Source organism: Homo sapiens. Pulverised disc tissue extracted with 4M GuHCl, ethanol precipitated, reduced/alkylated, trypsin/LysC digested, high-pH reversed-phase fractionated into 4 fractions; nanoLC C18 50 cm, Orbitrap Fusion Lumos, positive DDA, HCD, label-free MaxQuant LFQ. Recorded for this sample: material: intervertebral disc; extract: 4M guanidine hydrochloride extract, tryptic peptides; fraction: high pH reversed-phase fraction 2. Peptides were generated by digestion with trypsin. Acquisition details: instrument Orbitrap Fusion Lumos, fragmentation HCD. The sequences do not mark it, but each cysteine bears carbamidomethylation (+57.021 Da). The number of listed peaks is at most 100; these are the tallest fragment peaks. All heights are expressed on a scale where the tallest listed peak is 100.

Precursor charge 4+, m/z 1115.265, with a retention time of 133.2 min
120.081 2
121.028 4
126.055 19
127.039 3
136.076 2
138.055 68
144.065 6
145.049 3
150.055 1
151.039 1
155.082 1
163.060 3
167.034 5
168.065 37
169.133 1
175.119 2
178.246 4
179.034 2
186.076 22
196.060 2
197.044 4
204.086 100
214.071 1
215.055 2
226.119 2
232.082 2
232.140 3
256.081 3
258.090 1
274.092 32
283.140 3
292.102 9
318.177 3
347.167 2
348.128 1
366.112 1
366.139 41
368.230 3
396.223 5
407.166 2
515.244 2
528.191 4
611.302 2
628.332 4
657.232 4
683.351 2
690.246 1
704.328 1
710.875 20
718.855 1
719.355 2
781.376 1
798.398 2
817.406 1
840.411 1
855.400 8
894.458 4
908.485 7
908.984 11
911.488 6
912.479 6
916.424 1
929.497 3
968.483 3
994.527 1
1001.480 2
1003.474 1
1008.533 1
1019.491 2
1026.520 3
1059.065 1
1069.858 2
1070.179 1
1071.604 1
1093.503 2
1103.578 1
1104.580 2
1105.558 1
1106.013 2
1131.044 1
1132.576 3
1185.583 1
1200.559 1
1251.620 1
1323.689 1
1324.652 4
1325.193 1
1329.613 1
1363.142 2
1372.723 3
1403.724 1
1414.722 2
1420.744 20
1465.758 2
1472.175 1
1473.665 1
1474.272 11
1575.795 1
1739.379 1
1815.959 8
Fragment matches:
m/z 204.086: ox HexNAc
m/z 138.055: ox HexNAc fragment
m/z 366.139: ox HexHexNAc
m/z 168.065: ox HexNAc-2H2O
m/z 186.076: ox HexNAc-H2O
m/z 710.875: y13(2+)
m/z 1420.744: y13
m/z 908.984: y17(2+) M+1
m/z 1474.272: Y1(2+)
m/z 1815.959: y17
m/z 908.485: y17(2+)
m/z 911.488: b9-18
m/z 144.065: ox HexNAc fragment
m/z 396.223: int. IPQG
m/z 628.332: b6
m/z 528.191: ox Hex2HexNAc
m/z 929.497: b9
m/z 283.140: int. PQG
m/z 1372.723: Y0(2+)
m/z 1026.520: y9
m/z 318.177: y3
m/z 611.302: b6-17
m/z 226.119: int. PQ
m/z 683.351: y6
m/z 798.398: b8-18
m/z 515.244: b5
m/z 1323.689: y12
m/z 1575.795: Y2(2+)
m/z 1403.724: y13-17
m/z 1059.065: y20(2+)
m/z 1008.533: y19(2+)
Candidate: IADTNITSIPQGLPPSLTELHLDGNK with an N-glycan of about 1712 Da, composition not settled, taking the precursor as the M+2 isotope peak
Est. probability: 90%